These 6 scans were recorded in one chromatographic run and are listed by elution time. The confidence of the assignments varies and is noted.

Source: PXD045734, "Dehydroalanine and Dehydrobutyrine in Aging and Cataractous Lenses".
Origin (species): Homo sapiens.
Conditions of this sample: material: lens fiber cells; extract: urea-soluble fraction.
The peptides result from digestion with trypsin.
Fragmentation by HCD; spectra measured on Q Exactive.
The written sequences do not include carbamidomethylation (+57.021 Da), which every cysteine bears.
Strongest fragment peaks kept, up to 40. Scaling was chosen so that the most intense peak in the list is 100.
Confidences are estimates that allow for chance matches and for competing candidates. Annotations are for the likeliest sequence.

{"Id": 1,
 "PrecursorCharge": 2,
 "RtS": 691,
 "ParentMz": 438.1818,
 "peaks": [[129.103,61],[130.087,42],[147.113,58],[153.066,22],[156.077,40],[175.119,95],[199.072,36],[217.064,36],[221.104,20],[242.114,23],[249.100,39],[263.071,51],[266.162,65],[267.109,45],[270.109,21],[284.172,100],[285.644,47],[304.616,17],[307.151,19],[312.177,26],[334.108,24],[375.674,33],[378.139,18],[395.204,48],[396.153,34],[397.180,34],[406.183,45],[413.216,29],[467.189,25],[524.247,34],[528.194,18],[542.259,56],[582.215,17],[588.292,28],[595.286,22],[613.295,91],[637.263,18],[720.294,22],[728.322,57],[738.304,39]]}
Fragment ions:
m/z 147.113: y1
m/z 284.172: y2
m/z 413.216: y3
m/z 542.259: y4
m/z 613.295: y5
m/z 307.151: y5^2
m/z 728.322: y6
m/z 263.071: b2
m/z 334.108: b3
m/z 129.103: y1-18
m/z 130.087: y1-17
m/z 266.162: y2-18
m/z 395.204: y3-18
m/z 524.247: y4-18
m/z 595.286: y5-18
m/z 199.072: b2-64
m/z 270.109: b3-64
m/z 528.194: b5-64
m/z 406.183: prec-64^2
m/z 249.100: internal EH-18
m/z 267.109: internal EH
m/z 378.139: internal Q(deam)EH-18
m/z 396.153: internal Q(deam)EH
m/z 467.189: internal AQ(deam)EH
Likeliest peptide: M(ox)DAQ(deam)EHK - 0.99
Backbone bonds with an ion: 6 of 6; Source protein: Beta-crystallin B1 (CRYBB1, P53674)

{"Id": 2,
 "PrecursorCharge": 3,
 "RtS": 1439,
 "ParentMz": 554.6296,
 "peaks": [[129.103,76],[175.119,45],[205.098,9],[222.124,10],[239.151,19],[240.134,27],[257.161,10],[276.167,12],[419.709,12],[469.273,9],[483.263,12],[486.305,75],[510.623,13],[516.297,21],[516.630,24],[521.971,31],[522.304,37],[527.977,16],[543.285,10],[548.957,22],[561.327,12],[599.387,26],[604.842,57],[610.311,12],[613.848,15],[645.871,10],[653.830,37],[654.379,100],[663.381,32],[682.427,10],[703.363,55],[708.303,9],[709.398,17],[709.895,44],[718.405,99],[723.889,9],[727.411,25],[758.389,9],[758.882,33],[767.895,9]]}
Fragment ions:
m/z 175.119: y1
m/z 276.167: y2
m/z 486.305: y4
m/z 599.387: y5
m/z 610.311: y10^2
m/z 653.830: y11^2
m/z 703.363: y12^2
m/z 257.161: b2
m/z 469.273: y4-17
m/z 682.427: y6-98
m/z 561.327: y10-98^2
m/z 604.842: y11-98^2
m/z 654.379: y12-98^2
m/z 718.405: y13-98^2
m/z 758.389: y13-18^2
m/z 758.882: y13-17^2
m/z 239.151: b2-18
m/z 240.134: b2-17
m/z 521.971: prec-98^3
m/z 548.957: prec-17^3
m/z 522.304: prec-98^3 isotope
Likeliest peptide: KQVSGPERT(ph)IPITR - 0.95
Backbone bonds with an ion: 7 of 13; Source protein: Alpha-crystallin B chain (CRYAB, P02511)

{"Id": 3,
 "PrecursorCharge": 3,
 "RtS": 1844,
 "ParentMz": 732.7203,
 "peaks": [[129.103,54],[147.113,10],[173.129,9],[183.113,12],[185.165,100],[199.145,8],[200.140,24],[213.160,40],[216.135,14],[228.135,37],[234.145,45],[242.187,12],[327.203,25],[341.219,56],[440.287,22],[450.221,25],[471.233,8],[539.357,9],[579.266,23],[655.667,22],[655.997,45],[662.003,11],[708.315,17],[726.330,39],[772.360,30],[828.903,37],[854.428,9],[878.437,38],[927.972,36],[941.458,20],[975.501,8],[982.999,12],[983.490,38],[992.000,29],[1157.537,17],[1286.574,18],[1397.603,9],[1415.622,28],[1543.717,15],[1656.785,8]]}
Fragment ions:
m/z 147.113: y1
m/z 234.145: y2
m/z 450.221: y4
m/z 579.266: y5
m/z 726.330: y6
m/z 854.428: y7
m/z 941.458: y8
m/z 471.233: y8^2
m/z 1157.537: y10
m/z 1286.574: y11
m/z 1415.622: y12
m/z 708.315: y12^2
m/z 1543.717: y13
m/z 772.360: y13^2
m/z 1656.785: y14
m/z 828.903: y14^2
m/z 878.437: y15^2
m/z 927.972: y16^2
m/z 992.000: y17^2
m/z 213.160: b2
m/z 341.219: b3
m/z 440.287: b4
m/z 539.357: b5
m/z 129.103: y1-18
m/z 216.135: y2-18
m/z 1397.603: y12-18
m/z 982.999: y17-18^2
m/z 983.490: y17-17^2
m/z 185.165: a2
m/z 199.145: internal VV
m/z 200.140: internal VQ-28
m/z 228.135: internal VQ
m/z 242.187: internal LK
m/z 327.203: internal VQV
Likeliest peptide: LVQVVLKEESESKFESESK picked at isotope +1 - 0.99
Backbone bonds with an ion: 15 of 18; Source protein: Filensin (BFSP1, Q12934)

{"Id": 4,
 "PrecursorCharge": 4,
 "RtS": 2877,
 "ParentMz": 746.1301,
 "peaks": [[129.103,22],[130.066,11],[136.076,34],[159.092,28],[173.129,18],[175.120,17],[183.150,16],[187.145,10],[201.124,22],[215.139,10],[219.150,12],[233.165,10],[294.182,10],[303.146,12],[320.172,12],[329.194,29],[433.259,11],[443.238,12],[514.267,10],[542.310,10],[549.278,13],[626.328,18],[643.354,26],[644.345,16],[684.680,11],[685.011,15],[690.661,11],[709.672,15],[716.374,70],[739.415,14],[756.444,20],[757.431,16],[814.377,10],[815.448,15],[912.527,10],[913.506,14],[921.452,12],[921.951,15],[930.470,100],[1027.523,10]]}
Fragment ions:
m/z 175.120: y1
m/z 329.194: y3
m/z 443.238: y4
m/z 542.310: y5
m/z 643.354: y6
m/z 756.444: y7
m/z 912.527: y9
m/z 921.452: y18^2
m/z 320.172: b2
m/z 433.259: b3
m/z 716.374: b6
m/z 815.448: b7
m/z 930.470: b8
m/z 1027.523: b9
m/z 514.267: b9^2
m/z 626.328: y6-17
m/z 739.415: y7-17
m/z 303.146: b2-17
m/z 173.129: internal SL-28
m/z 187.145: internal LT-28
m/z 201.124: internal SL
m/z 215.139: internal LT
m/z 136.076: Y immonium
m/z 921.951: y18^2 isotope
Likeliest peptide: YRIPADVDPLTITSSLSSDGVLTVNGPR with a potassium ion in place of a proton (+37.956 Da); the site is not settled - 0.90
Source protein: Alpha-crystallin B chain (CRYAB, P02511)

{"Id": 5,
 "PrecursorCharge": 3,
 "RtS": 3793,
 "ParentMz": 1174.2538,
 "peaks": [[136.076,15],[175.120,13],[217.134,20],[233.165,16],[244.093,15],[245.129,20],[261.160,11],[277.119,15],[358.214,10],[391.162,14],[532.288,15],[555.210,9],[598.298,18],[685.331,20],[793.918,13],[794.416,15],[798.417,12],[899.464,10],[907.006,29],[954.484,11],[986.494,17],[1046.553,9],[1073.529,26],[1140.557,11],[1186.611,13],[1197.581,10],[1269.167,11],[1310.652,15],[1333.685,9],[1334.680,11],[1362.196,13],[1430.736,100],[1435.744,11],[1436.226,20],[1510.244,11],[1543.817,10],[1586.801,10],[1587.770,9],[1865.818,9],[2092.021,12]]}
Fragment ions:
m/z 175.120: y1
m/z 598.298: y4
m/z 685.331: y5
m/z 798.417: y6
m/z 899.464: y7
m/z 986.494: y8
m/z 1073.529: y9
m/z 1186.611: y10
m/z 1333.685: y11
m/z 1430.736: y12
m/z 1543.817: y13
m/z 532.288: b4
m/z 954.484: b7
m/z 1140.557: b9
m/z 1197.581: b10
m/z 1310.652: b11
m/z 217.134: internal PF-28
m/z 233.165: internal LF-28
m/z 244.093: internal DQ
m/z 245.129: internal PF
m/z 261.160: internal LF
m/z 277.119: internal FE
m/z 358.214: internal LPF
m/z 391.162: internal FDQ
m/z 555.210: internal FEYD
m/z 136.076: Y immonium
m/z 1334.680: y11 isotope
Likeliest peptide: RLFDQFFGEGLFEYDLLPFLSSTISPYYR - 0.99
Backbone bonds with an ion: 16 of 28; Source protein: Alpha-crystallin A chain (CRYAA, P02489); Peptide ends: one end was not made by the enzyme

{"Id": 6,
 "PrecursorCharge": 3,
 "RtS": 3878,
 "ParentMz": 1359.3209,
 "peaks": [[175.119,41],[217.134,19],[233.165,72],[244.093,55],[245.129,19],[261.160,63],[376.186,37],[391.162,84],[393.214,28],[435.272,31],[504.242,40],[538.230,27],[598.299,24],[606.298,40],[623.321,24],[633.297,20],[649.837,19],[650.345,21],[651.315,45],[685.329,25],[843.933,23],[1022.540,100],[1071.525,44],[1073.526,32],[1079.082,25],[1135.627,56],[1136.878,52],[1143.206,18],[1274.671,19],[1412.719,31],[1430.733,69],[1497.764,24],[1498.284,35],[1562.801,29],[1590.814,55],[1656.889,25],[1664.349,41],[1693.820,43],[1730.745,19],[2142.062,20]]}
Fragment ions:
m/z 175.119: y1
m/z 435.272: y3
m/z 2142.062: y17
m/z 1071.525: y17^2
m/z 261.160: b2
m/z 376.186: b3
m/z 504.242: b4
m/z 651.315: b5
m/z 649.837: y10-98^2
m/z 843.933: y14-98^2
m/z 1022.540: y17-98^2
m/z 1079.082: y18-98^2
m/z 1135.627: y19-98^2
m/z 1274.671: y21-98^2
m/z 1412.719: y23-98^2
m/z 1497.764: y25-98^2
m/z 1590.814: y27-98^2
m/z 1664.349: y28-98^2
m/z 233.165: a2
m/z 623.321: a5
m/z 217.134: internal PF-28
m/z 244.093: internal DQ
m/z 245.129: internal PF
m/z 391.162: internal FDQ
m/z 538.230: internal FDQF
Likeliest peptide: LFDQFFGEGLFEYDLLPFLSSTIS(ph)PYYRQSLFR - 0.65; else LFDQFFGEGLFEYDLLPFLSSTISPYYRQS(ph)LFR - 0.20
Localization is not certain.
Source protein: Alpha-crystallin A chain (CRYAA, P02489)